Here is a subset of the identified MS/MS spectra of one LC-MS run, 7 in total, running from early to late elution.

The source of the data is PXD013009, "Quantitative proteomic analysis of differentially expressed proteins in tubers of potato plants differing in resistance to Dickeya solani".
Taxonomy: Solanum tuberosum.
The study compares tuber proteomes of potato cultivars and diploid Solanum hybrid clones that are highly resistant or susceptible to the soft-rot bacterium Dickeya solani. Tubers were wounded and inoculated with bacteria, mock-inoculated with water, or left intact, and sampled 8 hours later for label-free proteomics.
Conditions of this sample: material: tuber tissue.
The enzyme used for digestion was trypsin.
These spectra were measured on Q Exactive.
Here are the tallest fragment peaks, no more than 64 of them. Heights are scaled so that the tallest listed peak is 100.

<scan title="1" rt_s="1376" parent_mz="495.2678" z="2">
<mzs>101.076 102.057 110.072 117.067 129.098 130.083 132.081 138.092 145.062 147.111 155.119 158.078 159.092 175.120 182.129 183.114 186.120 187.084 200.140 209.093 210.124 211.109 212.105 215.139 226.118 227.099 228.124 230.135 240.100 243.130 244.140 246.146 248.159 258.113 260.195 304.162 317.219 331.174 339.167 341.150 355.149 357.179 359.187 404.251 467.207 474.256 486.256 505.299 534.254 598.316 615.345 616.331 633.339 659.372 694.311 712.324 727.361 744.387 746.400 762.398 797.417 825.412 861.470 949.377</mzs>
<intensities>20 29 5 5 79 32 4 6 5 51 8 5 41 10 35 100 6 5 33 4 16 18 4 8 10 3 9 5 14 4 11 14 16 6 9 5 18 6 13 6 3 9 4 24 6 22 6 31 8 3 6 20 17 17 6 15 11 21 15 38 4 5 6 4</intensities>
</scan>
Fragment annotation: {"y1+": 147.111, "y2+": 260.195, "y3+": 317.219, "y4+": 404.251, "y5+": 505.299, "y7+": 762.398, "y8+": 861.470, "b3+": 357.179, "y6-H2O+": 615.345, "y6-NH3+": 616.331, "y7-H2O+": 744.387, "b2-H2O+": 210.124, "b2-NH3+": 211.109, "b3-H2O+": 339.167, "b7-H2O+": 712.324, "b8-H2O+": 825.412, "a2+": 200.140, "precursor-H2O++": 486.256, "imm E": 102.057}
Likeliest peptide: QVEQTSGLK (near certain, 99%)
Monoisotopic mass: 988.5189 Da
Mass error: +2.1 ppm
Bonds covered: 8 of 8
Stretches of unproven order: none

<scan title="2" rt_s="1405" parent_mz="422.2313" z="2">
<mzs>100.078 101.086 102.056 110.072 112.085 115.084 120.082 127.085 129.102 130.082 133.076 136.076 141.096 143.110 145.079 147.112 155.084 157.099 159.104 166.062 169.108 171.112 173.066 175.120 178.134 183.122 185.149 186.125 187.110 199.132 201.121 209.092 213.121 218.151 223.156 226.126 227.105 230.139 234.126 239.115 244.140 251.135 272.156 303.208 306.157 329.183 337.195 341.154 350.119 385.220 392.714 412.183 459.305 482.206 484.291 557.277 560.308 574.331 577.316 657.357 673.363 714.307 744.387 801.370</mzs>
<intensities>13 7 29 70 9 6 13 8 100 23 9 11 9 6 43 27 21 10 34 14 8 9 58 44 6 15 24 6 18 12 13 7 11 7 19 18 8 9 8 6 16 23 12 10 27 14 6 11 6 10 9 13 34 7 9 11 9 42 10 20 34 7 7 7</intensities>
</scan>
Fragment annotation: {"y1+": 147.112, "y5+": 560.308, "y6+": 657.357, "y6++": 329.183, "y7+": 744.387, "b2+": 187.110, "y1-H2O+": 129.102}
Likeliest peptide: VSPDQAVK (very likely, 90%)
Monoisotopic mass: 842.4498 Da
Mass error: -2.1 ppm
Bonds covered: 4 of 7
Stretches of unproven order: D4-V7

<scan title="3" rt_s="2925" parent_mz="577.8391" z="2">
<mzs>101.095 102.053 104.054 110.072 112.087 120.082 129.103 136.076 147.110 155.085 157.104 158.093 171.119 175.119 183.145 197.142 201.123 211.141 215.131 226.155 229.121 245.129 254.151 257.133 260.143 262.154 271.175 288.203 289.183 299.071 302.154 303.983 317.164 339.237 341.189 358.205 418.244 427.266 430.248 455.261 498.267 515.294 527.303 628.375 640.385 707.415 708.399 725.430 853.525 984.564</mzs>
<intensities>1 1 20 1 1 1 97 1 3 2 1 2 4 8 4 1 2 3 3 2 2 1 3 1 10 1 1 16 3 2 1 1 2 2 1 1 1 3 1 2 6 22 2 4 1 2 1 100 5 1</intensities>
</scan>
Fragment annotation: {"y1+": 175.119, "y2+": 262.154, "y4+": 418.244, "y5+": 515.294, "y6+": 628.375, "y7+": 725.430, "y8+": 853.525, "y8++": 427.266, "y9+": 984.564, "b3+": 302.154, "b4+": 430.248, "b5+": 527.303, "b6+": 640.385, "y1-NH3+": 158.093, "y5-NH3+": 498.267, "y7-H2O+": 707.415, "y7-NH3+": 708.399, "int KP": 226.155, "int PGV": 254.151, "int MK": 260.143, "int GMK": 317.164, "int KPI": 339.237, "imm M": 104.054, "imm R-NH3": 112.087}
Likeliest peptide: LGMKPIPGVSR (near certain, 99%)
Monoisotopic mass: 1153.6641 Da
Mass error: -0.4 ppm
Bonds covered: 8 of 10
Stretches of unproven order: L1-G2, G8-V9

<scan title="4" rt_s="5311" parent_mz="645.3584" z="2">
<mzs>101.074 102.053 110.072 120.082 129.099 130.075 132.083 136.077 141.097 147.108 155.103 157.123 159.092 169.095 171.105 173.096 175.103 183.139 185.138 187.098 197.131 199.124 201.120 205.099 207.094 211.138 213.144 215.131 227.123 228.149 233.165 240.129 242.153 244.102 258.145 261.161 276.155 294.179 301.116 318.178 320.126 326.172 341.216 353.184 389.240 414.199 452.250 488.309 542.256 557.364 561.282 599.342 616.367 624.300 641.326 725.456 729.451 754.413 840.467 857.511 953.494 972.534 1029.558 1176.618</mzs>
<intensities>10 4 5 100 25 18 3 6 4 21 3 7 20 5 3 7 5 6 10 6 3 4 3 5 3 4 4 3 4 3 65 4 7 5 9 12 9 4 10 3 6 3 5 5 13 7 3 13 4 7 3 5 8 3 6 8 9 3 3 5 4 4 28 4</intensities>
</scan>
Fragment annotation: {"y2+": 276.155, "y3+": 389.240, "y4+": 488.309, "y5+": 616.367, "y6+": 729.451, "y7+": 857.511, "y8+": 972.534, "y9+": 1029.558, "y10+": 1176.618, "b2+": 261.161, "b3+": 318.178, "y2-H2O+": 258.145, "y5-NH3+": 599.342, "a2+": 233.165, "int FG": 205.099, "int GDQ": 301.116, "int FGD": 320.126, "int LQV": 341.216, "int GDQL": 414.199, "imm E": 102.053, "imm F": 120.082}
Likeliest peptide: LFGDQLQVLEK (near certain, 99%)
Monoisotopic mass: 1288.7027 Da
Mass error: -0.4 ppm
Bonds covered: 9 of 10
Stretches of unproven order: E10-K11

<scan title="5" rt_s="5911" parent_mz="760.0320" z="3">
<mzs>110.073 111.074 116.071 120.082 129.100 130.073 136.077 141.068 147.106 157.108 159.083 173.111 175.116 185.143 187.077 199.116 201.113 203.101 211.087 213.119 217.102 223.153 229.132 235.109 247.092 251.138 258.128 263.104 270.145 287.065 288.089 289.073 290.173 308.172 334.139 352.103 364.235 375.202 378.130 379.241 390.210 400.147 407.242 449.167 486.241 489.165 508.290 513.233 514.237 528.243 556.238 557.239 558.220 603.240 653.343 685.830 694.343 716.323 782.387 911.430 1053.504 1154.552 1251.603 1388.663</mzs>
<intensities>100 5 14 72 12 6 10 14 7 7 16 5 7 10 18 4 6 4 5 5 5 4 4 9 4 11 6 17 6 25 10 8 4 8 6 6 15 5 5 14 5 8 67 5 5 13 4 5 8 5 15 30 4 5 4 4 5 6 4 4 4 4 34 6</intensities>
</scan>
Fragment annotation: {"y5+": 653.343, "y6+": 782.387, "y7+": 911.430, "y9+": 1053.504, "y10+": 1154.552, "y11+": 1251.603, "y12+": 1388.663, "b3+": 334.139, "b4+": 449.167, "y1-H2O+": 157.108, "y12-H2O++": 685.830, "b6-H2O+": 603.240, "int PTA": 270.145, "int GIH": 308.172, "int DFD": 378.130, "int VGIH": 407.242, "imm H": 110.073, "imm F": 120.082}
Likeliest peptide: ADFDATVGIHPTAAEEFVTMR (near certain, 99%)
Monoisotopic mass: 2277.0736 Da
Mass error: +0.3 ppm
Bonds covered: 9 of 20
Stretches of unproven order: A1-F3, A5-I9, F17-R21

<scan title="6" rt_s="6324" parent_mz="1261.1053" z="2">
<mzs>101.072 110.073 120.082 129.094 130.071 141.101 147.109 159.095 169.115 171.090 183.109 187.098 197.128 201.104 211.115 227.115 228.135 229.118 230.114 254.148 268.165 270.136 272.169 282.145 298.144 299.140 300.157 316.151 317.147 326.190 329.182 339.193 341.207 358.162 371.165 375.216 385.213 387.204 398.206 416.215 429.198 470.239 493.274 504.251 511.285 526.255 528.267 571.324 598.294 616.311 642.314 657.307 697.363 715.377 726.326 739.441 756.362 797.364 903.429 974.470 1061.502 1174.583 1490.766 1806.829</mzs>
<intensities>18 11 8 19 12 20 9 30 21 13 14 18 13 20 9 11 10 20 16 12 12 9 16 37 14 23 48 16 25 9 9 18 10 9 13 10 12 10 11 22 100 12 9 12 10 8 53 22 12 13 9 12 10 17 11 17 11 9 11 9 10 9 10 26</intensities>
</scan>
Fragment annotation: {"y6+": 642.314, "y7+": 756.362, "y8+": 903.429, "y9+": 974.470, "y10+": 1061.502, "y11+": 1174.583, "y17+": 1806.829, "b3+": 387.204, "b5+": 616.311, "b6+": 715.377, "b4-H2O+": 470.239, "b5-H2O+": 598.294, "b6-H2O+": 697.363, "imm Q": 101.072, "imm H": 110.073, "imm F": 120.082}
Likeliest peptide: LWSTQVPSADFDLSAFNAGEHTK (very likely, 90%)
Monoisotopic mass: 2520.1921 Da
Mass error: +1.6 ppm
Bonds covered: 9 of 22
Stretches of unproven order: L1-S3, T4-Q5, P7-D12, A18-K23

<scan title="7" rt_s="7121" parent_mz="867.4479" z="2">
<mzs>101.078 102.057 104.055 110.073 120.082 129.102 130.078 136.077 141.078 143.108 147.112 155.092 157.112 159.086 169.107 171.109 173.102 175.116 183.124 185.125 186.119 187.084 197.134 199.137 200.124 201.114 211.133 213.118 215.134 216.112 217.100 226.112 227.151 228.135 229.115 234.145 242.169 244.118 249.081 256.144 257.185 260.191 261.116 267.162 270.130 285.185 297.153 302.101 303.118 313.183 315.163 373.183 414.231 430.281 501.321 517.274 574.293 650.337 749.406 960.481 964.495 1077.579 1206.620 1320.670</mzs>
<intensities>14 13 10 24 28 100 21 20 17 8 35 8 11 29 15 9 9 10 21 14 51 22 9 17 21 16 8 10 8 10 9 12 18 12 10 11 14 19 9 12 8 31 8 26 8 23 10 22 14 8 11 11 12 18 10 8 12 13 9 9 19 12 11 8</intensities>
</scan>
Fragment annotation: {"y1+": 147.112, "y6+": 650.337, "y7+": 749.406, "y9+": 964.495, "y10+": 1077.579, "y11+": 1206.620, "y12+": 1320.670, "b4+": 414.231, "y1-H2O+": 129.102}
Likeliest peptide: GKVENELSQVC(+45.99)AGILK (very likely, 90%)
Monoisotopic mass: 1732.8852 Da
Mass error: -2.3 ppm
Bonds covered: 7 of 15
Stretches of unproven order: G1-E4, S8-Q9, C11-L15